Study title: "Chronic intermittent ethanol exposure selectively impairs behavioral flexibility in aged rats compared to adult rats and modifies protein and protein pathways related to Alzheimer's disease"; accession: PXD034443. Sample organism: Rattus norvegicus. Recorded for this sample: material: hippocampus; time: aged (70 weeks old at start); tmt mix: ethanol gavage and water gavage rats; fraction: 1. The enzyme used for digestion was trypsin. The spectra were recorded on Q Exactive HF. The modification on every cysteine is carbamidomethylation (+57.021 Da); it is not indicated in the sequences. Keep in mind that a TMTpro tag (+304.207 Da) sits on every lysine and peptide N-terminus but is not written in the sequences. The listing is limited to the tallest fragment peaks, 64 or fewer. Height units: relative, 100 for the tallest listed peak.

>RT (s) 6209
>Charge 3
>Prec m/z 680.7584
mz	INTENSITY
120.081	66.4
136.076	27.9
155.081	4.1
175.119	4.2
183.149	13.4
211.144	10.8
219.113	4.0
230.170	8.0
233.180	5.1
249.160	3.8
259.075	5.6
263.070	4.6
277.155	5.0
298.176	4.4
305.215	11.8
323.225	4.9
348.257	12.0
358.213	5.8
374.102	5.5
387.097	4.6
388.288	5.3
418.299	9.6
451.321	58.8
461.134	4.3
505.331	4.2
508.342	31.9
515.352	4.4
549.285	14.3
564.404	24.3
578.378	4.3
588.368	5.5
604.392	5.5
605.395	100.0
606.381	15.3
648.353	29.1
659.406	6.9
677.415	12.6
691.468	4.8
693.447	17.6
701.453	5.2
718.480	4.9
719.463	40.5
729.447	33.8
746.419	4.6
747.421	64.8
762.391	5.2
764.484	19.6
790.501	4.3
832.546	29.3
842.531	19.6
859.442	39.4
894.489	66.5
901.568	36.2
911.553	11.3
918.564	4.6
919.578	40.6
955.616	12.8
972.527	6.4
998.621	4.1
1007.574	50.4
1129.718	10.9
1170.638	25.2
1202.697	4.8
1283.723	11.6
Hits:
1. LSTIISPLFAELK (99%)
Mods: only the fixed ones
Formula: C84[13C]14H164N16[15N]4O25
Calculated monoisotopic mass: 2039.2528 Da
Explained intensity: 38%
Backbone bonds with an ion: 11 of 12
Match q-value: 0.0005
From protein: Serine/threonine-protein kinase 24 (Stk24, B0LT89)
Residues: 364-376
Protein's organism: Rattus norvegicus
Peak assignments: 120.081 immonium F; 451.321 y1; 919.578 b6; 719.463 b4; 901.568 b6-H2O; 832.546 b5; 564.404 y2; 764.484 y4; 693.447 y3; 606.381 b3; 305.215 cleaved tag; 911.553 y5; 1129.718 b8; 418.299 b1; 358.213 int(PLF); 588.368 b3-H2O; 701.453 b4-H2O; 691.468 a4; 298.176 int(ISP); 505.331 b2; 998.621 b7-H2O